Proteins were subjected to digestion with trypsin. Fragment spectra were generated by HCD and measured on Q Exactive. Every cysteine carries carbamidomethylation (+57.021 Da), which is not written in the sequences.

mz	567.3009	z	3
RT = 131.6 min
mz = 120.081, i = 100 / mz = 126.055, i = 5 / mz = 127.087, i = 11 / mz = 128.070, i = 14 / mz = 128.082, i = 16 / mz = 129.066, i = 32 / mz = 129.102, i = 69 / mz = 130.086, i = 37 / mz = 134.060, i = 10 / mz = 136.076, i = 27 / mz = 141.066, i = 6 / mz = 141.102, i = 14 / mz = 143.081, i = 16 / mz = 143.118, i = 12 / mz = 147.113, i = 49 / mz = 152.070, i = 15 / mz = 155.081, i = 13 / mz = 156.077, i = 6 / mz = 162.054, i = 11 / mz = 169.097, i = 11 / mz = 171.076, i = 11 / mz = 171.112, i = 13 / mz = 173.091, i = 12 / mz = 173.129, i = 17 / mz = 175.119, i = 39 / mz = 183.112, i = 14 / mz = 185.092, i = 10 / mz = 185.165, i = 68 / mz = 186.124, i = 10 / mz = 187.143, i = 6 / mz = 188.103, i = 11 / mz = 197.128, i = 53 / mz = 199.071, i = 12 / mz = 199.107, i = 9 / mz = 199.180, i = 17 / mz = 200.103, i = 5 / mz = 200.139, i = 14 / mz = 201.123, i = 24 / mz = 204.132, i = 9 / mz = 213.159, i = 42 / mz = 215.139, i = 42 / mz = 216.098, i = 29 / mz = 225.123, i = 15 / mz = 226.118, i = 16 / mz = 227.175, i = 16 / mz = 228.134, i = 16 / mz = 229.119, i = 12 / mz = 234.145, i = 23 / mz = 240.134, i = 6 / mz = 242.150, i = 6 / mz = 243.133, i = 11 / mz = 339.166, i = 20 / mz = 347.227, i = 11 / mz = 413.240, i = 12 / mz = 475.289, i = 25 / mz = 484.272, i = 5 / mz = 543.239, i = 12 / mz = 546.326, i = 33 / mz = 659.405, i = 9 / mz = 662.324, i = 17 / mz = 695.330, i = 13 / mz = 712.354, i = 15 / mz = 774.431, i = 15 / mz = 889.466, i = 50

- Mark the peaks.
  147.113 [y1], 234.145 [y2], 347.227 [y3], 475.289 [y5], 546.326 [y6], 659.405 [y7], 774.431 [y8], 889.466 [y9], 213.159 [b2], 413.240 [b4], 484.272 [b5], 712.354 [b7], 129.102 [y1-H2O], 130.086 [y1-NH3], 201.123 [y4-NH3++], 695.330 [b7-NH3], 185.165 [a2], 200.103 [int(AGA)], 242.150 [int(LAG)]

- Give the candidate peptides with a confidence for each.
  LVEAANNVDDLAGALSK
How sure: 99%